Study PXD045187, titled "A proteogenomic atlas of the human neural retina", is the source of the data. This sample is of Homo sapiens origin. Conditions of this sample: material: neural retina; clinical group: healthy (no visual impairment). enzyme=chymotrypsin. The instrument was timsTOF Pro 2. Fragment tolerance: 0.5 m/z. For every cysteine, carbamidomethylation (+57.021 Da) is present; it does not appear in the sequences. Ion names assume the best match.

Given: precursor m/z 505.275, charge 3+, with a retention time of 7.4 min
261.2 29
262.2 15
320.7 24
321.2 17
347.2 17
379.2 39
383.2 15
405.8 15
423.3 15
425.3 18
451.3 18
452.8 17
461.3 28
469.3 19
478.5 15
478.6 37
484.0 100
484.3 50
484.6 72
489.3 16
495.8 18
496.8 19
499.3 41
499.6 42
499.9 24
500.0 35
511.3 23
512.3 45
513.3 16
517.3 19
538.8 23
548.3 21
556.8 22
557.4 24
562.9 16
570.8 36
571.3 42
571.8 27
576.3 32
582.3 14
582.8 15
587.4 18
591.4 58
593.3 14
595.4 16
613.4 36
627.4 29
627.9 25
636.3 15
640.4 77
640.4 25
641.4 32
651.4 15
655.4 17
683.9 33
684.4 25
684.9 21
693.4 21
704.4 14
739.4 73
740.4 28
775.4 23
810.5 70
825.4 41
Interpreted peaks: 261.2 y2 +NK | 511.3 y4 +HI | 640.4 y5 +E | 739.4 y6 +V | 810.5 y7 +A | 405.8 y7++ | 562.9 y10++ +VSK | 591.4 y11++ +G | 655.4 y12++ +K | 683.9 y13++ +G | 489.3 b5 | 576.3 b6 +S | 704.4 b7 +K | 775.4 b8 +A | 570.8 b11++ +VEH | 627.4 b12++ +I | 548.3 a6 | 499.6 prec-H2O+++ | 740.4 y6 isotope
Best match: M[+15.9949]GKGVSKAVEHINK (99%)
Calculated monoisotopic mass: 1512.8082 Da; Intensity explained: 35%; Backbone bonds with an ion: 12 of 13; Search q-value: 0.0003; Precursor neutral mass: 1512.803 Da; Termini: one end was not made by the enzyme; Order not shown by the fragments: N13-K14